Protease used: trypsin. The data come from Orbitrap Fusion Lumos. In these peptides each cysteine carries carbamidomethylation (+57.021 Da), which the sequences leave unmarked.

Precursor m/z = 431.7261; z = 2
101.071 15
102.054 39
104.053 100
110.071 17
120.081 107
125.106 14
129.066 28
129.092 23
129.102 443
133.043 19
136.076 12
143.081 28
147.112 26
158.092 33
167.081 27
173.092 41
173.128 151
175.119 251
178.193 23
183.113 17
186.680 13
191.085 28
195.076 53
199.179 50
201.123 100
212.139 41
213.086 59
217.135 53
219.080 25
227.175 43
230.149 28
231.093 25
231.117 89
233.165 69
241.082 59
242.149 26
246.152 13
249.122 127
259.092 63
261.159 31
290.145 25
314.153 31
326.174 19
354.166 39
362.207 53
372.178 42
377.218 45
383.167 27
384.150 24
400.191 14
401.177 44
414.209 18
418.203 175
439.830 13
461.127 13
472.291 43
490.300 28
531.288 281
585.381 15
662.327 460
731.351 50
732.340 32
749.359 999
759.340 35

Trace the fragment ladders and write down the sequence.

The precursor appears at m/z 431.7261 with charge 2+; its neutral mass is 861.438 Da.

The y series goes from the C-terminus, and its starting value is water plus a proton (19.018):
y1 175.119: +156.101 = R
y2 290.145: +115.026 = D
y3 418.203: +128.058 = Q
y4 531.288: +113.085 = L/I
y5 662.327: +131.039 = M
y6 749.359: +87.032 = S
The whole peptide (MH+) lies 113.09 above the last y ion, matching L/I

Peptide matched to the spectrum: ISMIQDR, computed mass 861.438 Da. Telling L from I takes more than these masses.

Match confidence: high, 99%
Peaks accounted for:
175.119 y(1)
290.145 y(2)
418.203 y(3)
531.288 y(4)
662.327 y(5)
749.359 y(6)
201.123 b(2)
158.092 y(1)-17
400.191 y(3)-18
401.177 y(3)-17
731.351 y(6)-18
183.113 b(2)-18
314.153 b(3)-18
173.128 a(2)
191.085 internal SM-28
219.080 internal SM
242.149 internal IQ
101.071 imm. Q
104.053 imm. M